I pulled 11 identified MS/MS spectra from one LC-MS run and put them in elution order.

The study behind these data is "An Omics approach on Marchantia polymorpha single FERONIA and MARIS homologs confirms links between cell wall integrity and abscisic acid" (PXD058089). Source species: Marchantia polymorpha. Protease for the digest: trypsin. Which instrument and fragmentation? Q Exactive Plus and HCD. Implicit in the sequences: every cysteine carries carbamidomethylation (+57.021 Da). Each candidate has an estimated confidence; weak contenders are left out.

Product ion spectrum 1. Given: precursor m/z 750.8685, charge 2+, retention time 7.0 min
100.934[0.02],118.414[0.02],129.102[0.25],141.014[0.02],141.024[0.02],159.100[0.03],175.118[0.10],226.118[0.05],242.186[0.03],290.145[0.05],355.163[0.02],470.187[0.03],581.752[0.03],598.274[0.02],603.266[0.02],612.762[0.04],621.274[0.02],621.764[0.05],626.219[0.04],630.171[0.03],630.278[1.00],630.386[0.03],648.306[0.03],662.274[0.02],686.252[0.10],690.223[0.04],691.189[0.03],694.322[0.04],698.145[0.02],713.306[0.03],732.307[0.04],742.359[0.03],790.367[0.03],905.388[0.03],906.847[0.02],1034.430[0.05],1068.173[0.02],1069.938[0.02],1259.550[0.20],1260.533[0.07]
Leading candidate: LKPQEDKNEEDR
Probability: 99%
Matched intensity: 66%
Organism: Marchantia polymorpha
Labelled peaks: 175.12 y1 | 226.12 int PQ | 242.19 b2 | 290.15 y2 | 355.16 int PQE | 470.19 int PQED | 581.75 y9 2+ | 621.27 y10-H2O 2+ | 621.76 y10-NH3 2+ | 630.28 y10 2+ | 662.27 y5 | 694.32 y11 2+ | 742.36 parent-NH3 2+ | 790.37 y6 | 905.39 y7 | 1034.43 y8 | 1259.55 y10

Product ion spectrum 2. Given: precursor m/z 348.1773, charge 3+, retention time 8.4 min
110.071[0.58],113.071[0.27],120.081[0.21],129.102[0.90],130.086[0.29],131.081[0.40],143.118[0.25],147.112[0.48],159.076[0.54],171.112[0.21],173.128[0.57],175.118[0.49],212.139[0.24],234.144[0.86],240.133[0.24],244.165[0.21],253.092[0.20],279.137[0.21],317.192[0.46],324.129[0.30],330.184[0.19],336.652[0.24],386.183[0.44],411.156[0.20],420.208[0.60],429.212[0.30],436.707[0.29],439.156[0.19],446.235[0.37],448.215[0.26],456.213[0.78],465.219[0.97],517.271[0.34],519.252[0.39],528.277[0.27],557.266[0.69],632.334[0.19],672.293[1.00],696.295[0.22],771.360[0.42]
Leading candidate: LGTVDHGESK
Probability: 99%
Matched intensity: 68%
Organism: Marchantia polymorpha
Labelled peaks: 110.07 H immonium | 129.10 y1-H2O | 130.09 y1-NH3 | 131.08 int GT-CO | 143.12 a2 | 147.11 y1 | 159.08 int GT | 171.11 b2 | 234.14 y2 | 244.17 a3 | 253.09 int DH | 279.14 y5 2+ | 324.13 int HGE | 336.65 y6 2+ | 386.18 y7 2+ | 420.21 y4 | 436.71 y8 2+ | 439.16 int DHGE | 456.21 y9-H2O 2+ | 465.22 y9 2+ | 557.27 y5 | 672.29 y6 | 771.36 y7

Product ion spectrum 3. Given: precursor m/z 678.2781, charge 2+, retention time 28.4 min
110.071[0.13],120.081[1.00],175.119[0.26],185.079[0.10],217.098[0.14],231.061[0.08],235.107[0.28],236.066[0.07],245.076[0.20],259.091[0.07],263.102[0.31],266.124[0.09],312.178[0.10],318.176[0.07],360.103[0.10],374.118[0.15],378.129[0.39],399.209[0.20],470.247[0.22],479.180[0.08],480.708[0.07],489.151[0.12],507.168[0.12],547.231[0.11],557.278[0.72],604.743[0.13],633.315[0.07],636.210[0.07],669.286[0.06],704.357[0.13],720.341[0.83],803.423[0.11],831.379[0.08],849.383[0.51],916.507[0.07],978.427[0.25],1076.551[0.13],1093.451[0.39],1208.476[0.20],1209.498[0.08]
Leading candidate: FDDEEYSASHR
Probability: 99%
Matched intensity: 85%
Labelled peaks: 110.07 H immonium | 120.08 F immonium | 175.12 y1 | 231.06 int DD | 235.11 a2 | 245.08 int DE | 259.09 int EE | 263.10 b2 | 312.18 y2 | 360.10 int DDE | 374.12 int DEE | 378.13 b3 | 399.21 y3 | 470.25 y4 | 479.18 a4 | 480.71 y8-H2O 2+ | 507.17 b4 | 547.23 y9 2+ | 557.28 y5 | 604.74 y10 2+ | 636.21 b5 | 720.34 y6 | 831.38 y7-H2O | 849.38 y7 | 978.43 y8 | 1093.45 y9 | 1208.48 y10

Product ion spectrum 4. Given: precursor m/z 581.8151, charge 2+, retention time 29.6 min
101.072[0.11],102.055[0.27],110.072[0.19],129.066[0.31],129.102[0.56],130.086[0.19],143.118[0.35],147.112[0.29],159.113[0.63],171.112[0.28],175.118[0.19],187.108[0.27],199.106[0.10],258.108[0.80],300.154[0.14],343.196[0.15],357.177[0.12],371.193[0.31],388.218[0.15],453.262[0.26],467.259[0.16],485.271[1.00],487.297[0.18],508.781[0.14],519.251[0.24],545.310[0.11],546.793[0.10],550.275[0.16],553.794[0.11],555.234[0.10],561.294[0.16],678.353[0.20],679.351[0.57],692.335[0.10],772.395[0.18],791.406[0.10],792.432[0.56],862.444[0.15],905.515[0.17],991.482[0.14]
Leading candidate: AGEILGHPPGSK
Probability: 99%
Matched intensity: 69%
Organism: Marchantia polymorpha
Labelled peaks: 101.07 a2 | 102.06 E immonium | 110.07 H immonium | 129.07 b2 | 129.10 y1-H2O | 130.09 y1-NH3 | 143.12 int LG-CO | 147.11 y1 | 171.11 int LG | 258.11 b3 | 300.15 int GEI | 343.20 a4 | 371.19 b4 | 388.22 y4 | 453.26 y9 2+ | 467.26 y5-H2O | 485.27 y5 | 508.78 y10-H2O 2+ | 678.35 b7 | 679.35 y7 | 792.43 y8 | 905.52 y9

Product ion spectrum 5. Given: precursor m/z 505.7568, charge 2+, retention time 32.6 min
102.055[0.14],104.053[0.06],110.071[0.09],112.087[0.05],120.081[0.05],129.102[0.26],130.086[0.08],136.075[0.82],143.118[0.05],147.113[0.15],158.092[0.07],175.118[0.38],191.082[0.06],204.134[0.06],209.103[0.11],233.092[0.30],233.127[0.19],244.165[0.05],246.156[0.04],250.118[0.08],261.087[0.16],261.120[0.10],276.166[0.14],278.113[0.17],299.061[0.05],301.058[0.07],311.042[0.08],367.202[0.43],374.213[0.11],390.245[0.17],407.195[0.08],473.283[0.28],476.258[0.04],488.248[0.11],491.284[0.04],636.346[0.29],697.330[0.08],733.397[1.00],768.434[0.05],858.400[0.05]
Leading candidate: YNPYVQAR
Probability: 99%
Matched intensity: 65%
Organism: Marchantia polymorpha
Labelled peaks: 112.09 R-NH3 immonium | 136.08 Y immonium | 158.09 y1-NH3 | 175.12 y1 | 233.13 int PY-CO | 246.16 y2 | 250.12 a2 | 261.09 b2-NH3 | 261.12 int PY | 278.11 b2 | 367.20 y6 2+ | 374.21 y3 | 473.28 y4 | 488.25 int PYVQ | 636.35 y5 | 733.40 y6

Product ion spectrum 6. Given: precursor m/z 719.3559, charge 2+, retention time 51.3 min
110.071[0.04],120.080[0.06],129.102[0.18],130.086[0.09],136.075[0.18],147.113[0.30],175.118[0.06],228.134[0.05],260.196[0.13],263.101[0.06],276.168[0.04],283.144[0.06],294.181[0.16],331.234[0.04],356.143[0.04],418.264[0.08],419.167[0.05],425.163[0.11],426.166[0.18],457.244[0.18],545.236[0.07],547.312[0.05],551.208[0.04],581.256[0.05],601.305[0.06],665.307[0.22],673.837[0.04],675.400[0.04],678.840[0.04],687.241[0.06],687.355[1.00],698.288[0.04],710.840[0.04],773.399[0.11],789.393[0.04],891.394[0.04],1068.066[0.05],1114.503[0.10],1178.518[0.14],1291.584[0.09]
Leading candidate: RM[Oxidation]DFVPEESAIK
Probability: 99%
Matched intensity: 64%
Organism: Marchantia polymorpha
Labelled peaks: 120.08 F immonium | 129.10 y1-H2O | 130.09 y1-NH3 | 147.11 y1 | 260.20 y2 | 331.23 y3 | 356.14 int PEE | 418.26 y4 | 419.17 b3 | 545.24 b9-H2O 2+ | 547.31 y5 | 581.26 b10-NH3 2+ | 601.31 b5-CH4SO | 665.31 b5 | 687.36 parent-CH4SO 2+ | 710.84 parent-NH3 2+ | 773.40 y7 | 891.39 b7 | 1178.52 b10 | 1291.58 b11

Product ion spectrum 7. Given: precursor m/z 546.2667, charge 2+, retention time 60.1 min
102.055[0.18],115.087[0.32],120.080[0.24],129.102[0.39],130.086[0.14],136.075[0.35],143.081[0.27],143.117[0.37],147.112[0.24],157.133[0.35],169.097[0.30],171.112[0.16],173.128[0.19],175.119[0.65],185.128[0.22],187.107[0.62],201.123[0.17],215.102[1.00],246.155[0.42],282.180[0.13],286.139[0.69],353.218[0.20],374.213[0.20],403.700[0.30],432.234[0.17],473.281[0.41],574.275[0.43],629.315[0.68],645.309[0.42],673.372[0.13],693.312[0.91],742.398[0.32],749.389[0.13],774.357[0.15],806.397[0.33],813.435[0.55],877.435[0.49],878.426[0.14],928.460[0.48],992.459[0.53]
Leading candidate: VDALM[Oxidation]NWAR
Probability: 99%
Matched intensity: 61%
Organism: Marchantia polymorpha
Labelled peaks: 157.13 int AL-CO | 175.12 y1 | 185.13 int AL | 187.11 a2 | 215.10 b2 | 246.16 y2 | 286.14 b3 | 403.70 y6 2+ | 432.23 y3 | 629.32 y5-CH4SO | 693.31 y5 | 742.40 y6-CH4SO | 806.40 y6 | 813.44 y7-CH4SO | 877.44 y7 | 928.46 y8-CH4SO | 992.46 y8

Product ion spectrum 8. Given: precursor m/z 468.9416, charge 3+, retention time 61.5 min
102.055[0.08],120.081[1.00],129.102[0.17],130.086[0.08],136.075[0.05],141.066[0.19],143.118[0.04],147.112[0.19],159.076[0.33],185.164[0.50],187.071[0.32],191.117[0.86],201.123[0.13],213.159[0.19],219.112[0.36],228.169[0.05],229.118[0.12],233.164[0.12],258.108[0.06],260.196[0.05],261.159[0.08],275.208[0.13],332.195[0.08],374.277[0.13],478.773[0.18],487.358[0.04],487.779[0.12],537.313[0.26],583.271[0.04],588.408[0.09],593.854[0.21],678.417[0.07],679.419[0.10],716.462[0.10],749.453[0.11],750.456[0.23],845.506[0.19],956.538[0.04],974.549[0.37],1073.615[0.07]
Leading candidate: AFLVEEQTIVKK
Probability: 99%
Matched intensity: 80%
Labelled peaks: 102.06 E immonium | 120.08 F immonium | 129.10 y1-H2O | 130.09 y1-NH3 | 147.11 y1 | 185.16 int LV-CO | 191.12 a2 | 201.12 int VE-CO | 213.16 int LV | 219.11 b2 | 228.17 int VK | 229.12 int VE | 233.16 int FL-CO | 258.11 int EQ | 261.16 int FL | 275.21 y2 | 332.20 b3 | 374.28 y3 | 478.77 y8-H2O 2+ | 487.36 y4 | 487.78 y8 2+ | 537.31 y9 2+ | 588.41 y5 | 593.85 y10 2+ | 716.46 y6 | 845.51 y7 | 956.54 y8-H2O | 974.55 y8 | 1073.62 y9

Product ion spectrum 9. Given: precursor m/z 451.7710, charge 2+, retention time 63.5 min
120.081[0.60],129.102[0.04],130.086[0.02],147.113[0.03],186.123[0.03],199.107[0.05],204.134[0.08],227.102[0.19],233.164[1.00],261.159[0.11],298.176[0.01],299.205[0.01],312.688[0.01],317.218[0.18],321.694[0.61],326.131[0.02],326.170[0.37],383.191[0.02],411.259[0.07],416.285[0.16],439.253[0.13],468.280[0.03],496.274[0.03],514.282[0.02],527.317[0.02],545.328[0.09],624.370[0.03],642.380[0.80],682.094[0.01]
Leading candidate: FIPEVIGK
Probability: 99%
Matched intensity: 96%
Labelled peaks: 120.08 F immonium | 129.10 y1-H2O | 130.09 y1-NH3 | 147.11 y1 | 186.12 y2-H2O | 199.11 int PE-CO | 204.13 y2 | 227.10 int PE | 233.16 a2 | 261.16 b2 | 299.21 y3-H2O | 312.69 y6-H2O 2+ | 317.22 y3 | 321.69 y6 2+ | 326.17 int PEV | 416.29 y4 | 439.25 int IPEV | 496.27 int PEVIG | 527.32 y5-H2O | 545.33 y5 | 624.37 y6-H2O | 642.38 y6

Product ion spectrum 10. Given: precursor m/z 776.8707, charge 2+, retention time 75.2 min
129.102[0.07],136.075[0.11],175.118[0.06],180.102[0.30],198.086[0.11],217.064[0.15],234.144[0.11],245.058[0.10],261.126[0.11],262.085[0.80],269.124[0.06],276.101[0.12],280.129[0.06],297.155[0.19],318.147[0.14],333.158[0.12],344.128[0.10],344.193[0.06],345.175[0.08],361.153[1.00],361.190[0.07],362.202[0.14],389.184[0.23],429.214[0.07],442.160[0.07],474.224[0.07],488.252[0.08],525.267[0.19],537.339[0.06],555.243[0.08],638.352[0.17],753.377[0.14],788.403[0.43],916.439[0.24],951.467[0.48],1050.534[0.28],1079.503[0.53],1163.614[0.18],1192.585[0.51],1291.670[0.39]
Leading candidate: M[Oxidation]NVIYYDLYQSK
Probability: 99%
Matched intensity: 60%
Organism: Marchantia polymorpha
Labelled peaks: 129.10 y1-H2O | 136.08 Y immonium | 198.09 b2-CH4SO | 234.14 y2 | 245.06 b2-NH3 | 262.09 b2 | 297.16 b3-CH4SO | 333.16 a3 | 344.13 b3-NH3 | 344.19 y3-H2O | 345.18 y3-NH3 | 361.15 b3 | 362.20 y3 | 442.16 int YYD | 525.27 y4 | 555.24 int IYYD | 638.35 y5 | 753.38 y6 | 916.44 y7 | 1079.50 y8 | 1192.59 y9

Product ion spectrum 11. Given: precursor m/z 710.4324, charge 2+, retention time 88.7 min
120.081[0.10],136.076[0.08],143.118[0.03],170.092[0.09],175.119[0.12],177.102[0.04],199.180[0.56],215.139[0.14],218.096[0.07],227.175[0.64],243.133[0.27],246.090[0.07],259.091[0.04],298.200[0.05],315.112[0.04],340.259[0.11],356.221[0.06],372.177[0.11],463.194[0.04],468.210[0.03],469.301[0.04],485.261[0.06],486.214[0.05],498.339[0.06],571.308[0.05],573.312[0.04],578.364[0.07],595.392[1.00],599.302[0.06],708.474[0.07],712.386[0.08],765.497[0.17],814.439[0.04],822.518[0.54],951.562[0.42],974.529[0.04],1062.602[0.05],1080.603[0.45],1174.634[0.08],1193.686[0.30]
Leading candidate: LIIEEGGLPPLLR
Probability: 99%
Matched intensity: 83%
Organism: Marchantia polymorpha
Labelled peaks: 175.12 y1 | 199.18 a2 | 215.14 int IE-CO | 227.18 b2 | 243.13 int IE | 259.09 int EE | 340.26 b3 | 372.18 int IEE | 469.30 b4 | 485.26 int IIEE | 498.34 y4 | 578.36 y5-NH3 | 595.39 y5 | 708.47 y6 | 712.39 b7 | 765.50 y7 | 822.52 y8 | 951.56 y9 | 1062.60 y10-H2O | 1080.60 y10 | 1193.69 y11